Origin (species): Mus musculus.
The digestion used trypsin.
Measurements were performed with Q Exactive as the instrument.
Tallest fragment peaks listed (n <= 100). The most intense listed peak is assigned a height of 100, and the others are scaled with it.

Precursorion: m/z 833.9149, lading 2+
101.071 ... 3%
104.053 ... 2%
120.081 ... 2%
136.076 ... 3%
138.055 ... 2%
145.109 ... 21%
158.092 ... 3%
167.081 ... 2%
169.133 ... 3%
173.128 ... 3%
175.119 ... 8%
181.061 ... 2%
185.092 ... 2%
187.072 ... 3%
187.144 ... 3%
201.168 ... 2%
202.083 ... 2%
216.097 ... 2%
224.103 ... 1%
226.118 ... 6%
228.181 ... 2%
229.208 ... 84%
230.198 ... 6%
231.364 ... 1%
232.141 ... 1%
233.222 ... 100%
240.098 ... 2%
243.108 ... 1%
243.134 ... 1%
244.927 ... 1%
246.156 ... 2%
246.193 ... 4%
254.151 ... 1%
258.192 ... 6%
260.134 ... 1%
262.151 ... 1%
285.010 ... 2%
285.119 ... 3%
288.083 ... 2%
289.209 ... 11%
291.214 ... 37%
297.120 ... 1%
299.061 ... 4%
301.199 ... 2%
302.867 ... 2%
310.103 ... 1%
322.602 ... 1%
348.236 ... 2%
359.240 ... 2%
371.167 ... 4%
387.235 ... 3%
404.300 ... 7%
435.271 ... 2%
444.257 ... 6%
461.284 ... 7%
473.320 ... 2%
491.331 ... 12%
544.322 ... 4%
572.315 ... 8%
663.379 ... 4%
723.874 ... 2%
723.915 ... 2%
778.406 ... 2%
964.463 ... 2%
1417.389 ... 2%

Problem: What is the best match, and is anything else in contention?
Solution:
1. (itraq4)-LEGQMGEDGN(deam)SIK(itraq4) [high]

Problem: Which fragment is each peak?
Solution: y1+ (291.214) | tag ion (145.109) | y3+ (491.331) | b4+ (572.315) | y2+ (404.300) | a1+ (230.198) | b3+ (444.257) | b1+ (258.192) | a4+ (544.322) | y5+ (663.379) | imm(Q) (101.071) | b2+ (387.235) | y8+ (964.463) | imm(M) (104.053) | y6+ (778.406) | y3-H2O+ (473.320) | int(DGN(deam)) (288.083) | a2+ (359.240)

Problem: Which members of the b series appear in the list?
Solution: b1, b2, b3 and b4.

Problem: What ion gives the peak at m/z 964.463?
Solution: At m/z 964.463: y8+, corresponding to the last 8 residues (GEDGNSIK), charge 1+.

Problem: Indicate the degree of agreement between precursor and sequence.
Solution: m/z calculated: 833.9134. Resulting error: +1.7 ppm.

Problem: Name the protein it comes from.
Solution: Neural cell adhesion molecule 1 (Ncam1, P13595), residues 607 to 619 (not unique: other genes encoding it, 1).